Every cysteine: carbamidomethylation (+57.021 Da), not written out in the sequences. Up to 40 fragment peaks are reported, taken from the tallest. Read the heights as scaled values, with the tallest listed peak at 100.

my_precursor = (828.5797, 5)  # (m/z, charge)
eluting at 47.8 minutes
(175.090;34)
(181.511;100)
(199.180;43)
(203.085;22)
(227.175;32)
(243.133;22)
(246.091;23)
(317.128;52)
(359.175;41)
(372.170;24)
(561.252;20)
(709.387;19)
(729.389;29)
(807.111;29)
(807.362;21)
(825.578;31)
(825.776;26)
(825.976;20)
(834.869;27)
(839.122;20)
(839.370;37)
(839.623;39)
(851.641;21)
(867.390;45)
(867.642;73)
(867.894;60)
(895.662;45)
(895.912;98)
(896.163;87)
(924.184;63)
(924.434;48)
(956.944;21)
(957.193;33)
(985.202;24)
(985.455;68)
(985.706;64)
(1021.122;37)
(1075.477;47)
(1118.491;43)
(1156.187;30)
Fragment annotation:
  729.389 y7
  203.085 b2
  317.128 b3
  561.252 b5
  1075.477 b18-NH3++
  175.090 a2
Leading candidate: AMNMLLLEYDEDEEHFVSEYEKAHPLEM(ox)PSALADR, toss-up
Measured neutral mass: 4137.862 Da

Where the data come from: Organism: Chlamydomonas reinhardtii. Recorded for this sample: strain: CC-4422 (dhc1b-3, mt+); genotype: dhc1b-3 temperature-sensitive dynein-2 heavy chain mutant; material: cilia; treatment: 34 °C for 10 hours, in situ DSSO cross-linking; medium: Tris-acetate-phosphate (TAP); extract: DSSO cross-linked peptides, size exclusion chromatography fraction; fraction: SEC A4. Proteolytic enzyme: trypsin. The peptides were measured on Orbitrap Eclipse.